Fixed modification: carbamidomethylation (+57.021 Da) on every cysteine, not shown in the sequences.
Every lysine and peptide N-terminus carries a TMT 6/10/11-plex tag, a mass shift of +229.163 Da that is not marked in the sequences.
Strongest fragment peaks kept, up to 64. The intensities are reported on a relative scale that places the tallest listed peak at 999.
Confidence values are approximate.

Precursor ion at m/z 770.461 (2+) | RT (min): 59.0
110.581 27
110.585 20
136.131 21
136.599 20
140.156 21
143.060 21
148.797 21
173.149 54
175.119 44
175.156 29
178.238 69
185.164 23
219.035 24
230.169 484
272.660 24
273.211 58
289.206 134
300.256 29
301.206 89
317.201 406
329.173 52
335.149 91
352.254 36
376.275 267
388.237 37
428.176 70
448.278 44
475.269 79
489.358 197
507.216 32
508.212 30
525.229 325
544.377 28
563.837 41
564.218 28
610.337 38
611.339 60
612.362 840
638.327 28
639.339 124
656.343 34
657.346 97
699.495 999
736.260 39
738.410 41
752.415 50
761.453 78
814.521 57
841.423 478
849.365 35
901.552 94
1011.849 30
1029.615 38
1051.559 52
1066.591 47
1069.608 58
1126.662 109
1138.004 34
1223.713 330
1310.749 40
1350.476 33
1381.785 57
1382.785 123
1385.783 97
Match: SPPQSDPILK
Confidence: 99%
Not ruled out: none close
PTMs: only the fixed ones | Bond coverage: 8 of 9 | Taxon: Felis catus | Stretches of unproven order: P7-I8
Peak annotations:
  230.169 intact tag
  289.206 a1
  317.201 b1
  376.275 y1
  428.176 internal PQSD
  489.358 y2
  525.229 internal PPQSD
  563.837 y8++
  612.362 y9++
  699.495 y4
  761.453 p-H2O++
  814.521 y5
  841.423 b6
  901.552 y6
  1029.615 y7
  1051.559 b8
  1126.662 y8
  1223.713 y9

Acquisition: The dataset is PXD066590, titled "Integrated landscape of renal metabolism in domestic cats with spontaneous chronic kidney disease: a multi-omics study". This sample is of Felis catus origin. Sample details: material: kidney cortex. enzyme=trypsin. The measurements were made on Orbitrap Fusion Lumos.